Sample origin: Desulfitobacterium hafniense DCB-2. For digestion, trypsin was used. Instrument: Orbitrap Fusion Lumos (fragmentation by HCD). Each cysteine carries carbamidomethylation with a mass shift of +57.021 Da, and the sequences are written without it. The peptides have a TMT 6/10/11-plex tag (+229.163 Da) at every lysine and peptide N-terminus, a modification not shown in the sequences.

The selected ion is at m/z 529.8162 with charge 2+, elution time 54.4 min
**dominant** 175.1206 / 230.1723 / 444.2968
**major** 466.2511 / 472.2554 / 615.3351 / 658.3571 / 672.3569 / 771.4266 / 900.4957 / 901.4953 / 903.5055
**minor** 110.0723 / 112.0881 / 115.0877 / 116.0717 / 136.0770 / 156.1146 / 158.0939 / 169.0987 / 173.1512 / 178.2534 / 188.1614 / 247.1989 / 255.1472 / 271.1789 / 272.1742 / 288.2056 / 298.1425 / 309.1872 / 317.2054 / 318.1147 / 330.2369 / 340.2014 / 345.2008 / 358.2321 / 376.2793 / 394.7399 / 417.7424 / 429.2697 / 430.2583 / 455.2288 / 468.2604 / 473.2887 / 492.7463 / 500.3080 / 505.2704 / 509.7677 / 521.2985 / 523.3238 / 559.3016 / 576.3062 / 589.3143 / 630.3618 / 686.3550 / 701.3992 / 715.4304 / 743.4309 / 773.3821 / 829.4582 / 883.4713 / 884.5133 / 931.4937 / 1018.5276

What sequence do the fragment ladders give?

The precursor ion (m/z 529.8162, charge 2+) has a neutral mass of 1057.618 Da.

y ions read from the C-terminal end; the starting point is water plus a proton (19.018):
y1 175.1206: +156.1028 = R
y2 288.2056: +113.0850 = L/I
y? 444.2968: +156.0912 = possibly R, or G + V
y? 630.3618: +186.0650 = possibly W, or A + D, or E + G
y? 701.3992: +71.0374 = A
From the end of the y ladder to the whole peptide (MH+): 357.23 = Q with the terminal +229.16

The b-ion series, read from the N-terminus, with a start of 1.007 (one proton):
b1 358.2321: +357.2248 = Q with the terminal +229.16
b2 429.2697: +71.0376 = A
b3 500.3080: +71.0383 = A
b4 615.3351: +115.0271 = D
b5 672.3569: +57.0218 = G
b6 771.4266: +99.0697 = V
b7 884.5133: +113.0867 = L/I
Delta (MH+ - H2O - last b): 156.10 = R

The peptide assignment is QAADGVIR, for which the calculated mass is 1057.608 Da. The steps do not tell L from I, so the letters chosen there are not shown by the ladders.

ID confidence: very strong, 99%
Interpreted peaks:
ion	m/z
y1+	175.1206
y2+	288.2056
y4+	444.2968
y6+	630.3618
y7+	701.3992
b1+	358.2321
b2+	429.2697
b3+	500.3080
b4+	615.3351
b5+	672.3569
b6+	771.4266
b7+	884.5133
y1-NH3+	158.0939
y2-NH3+	271.1789
a1+	330.2369
a6+	743.4309
prec-NH3++	521.2985
immonium R-NH3	112.0881
whole tag	230.1723